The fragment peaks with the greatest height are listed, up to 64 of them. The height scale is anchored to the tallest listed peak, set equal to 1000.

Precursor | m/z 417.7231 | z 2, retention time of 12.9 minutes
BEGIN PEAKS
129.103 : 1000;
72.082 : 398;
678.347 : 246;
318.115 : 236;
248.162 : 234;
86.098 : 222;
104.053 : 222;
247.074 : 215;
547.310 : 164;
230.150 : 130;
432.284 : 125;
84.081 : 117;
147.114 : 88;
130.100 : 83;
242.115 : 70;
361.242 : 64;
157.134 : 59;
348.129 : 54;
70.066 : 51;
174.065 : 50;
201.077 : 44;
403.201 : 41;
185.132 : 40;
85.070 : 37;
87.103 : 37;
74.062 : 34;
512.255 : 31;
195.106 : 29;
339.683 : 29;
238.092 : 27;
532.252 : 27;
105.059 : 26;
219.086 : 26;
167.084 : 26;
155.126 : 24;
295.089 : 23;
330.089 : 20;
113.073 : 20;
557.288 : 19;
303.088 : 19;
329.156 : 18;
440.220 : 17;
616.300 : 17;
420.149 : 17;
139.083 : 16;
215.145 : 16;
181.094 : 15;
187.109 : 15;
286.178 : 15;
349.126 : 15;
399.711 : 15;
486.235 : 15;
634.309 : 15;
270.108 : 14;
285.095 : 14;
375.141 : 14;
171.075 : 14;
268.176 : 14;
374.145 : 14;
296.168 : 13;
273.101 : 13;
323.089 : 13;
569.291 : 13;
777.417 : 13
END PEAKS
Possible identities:
- GVMDALTK (prob. 99%)
Formula: C35H63N9O12S
Precursor error: -0.1 ppm
Bonds covered: 7 of 7
Source protein: c-Myc-binding protein isoform X1 (551912, A0A7M7INY6)
Position in protein: 37-44
Organism: Apis mellifera
Observed mass: 833.432 Da
Stretches of unproven order: none
Peaks accounted for:
immonium V: 72.082
immonium T: 74.062
immonium K-NH3: 84.081
immonium L/I: 86.098
immonium L/I M+1: 87.103
immonium M: 104.053
immonium M M+1: 105.059
a2: 129.103
b2-H2O: 139.083
y1: 147.114
int AL-CO: 157.134
int AL: 185.132
y2-H2O: 230.150
int MD: 247.074
y2: 248.162
int ALT: 286.178
int MDA: 318.115
y6^2+: 339.683
y3: 361.242
y4: 432.284
y5: 547.310
b6-H2O: 569.291
y6: 678.347
y7: 777.417

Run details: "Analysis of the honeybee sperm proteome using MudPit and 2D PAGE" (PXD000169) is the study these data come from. The origin of the sample is Apis mellifera. Recorded for this sample: material: sperm; time: adult male, 2-3 weeks after emergence; method: MudPIT, strong cation exchange then C18, Agilent QTOF. The digesting enzyme was trypsin.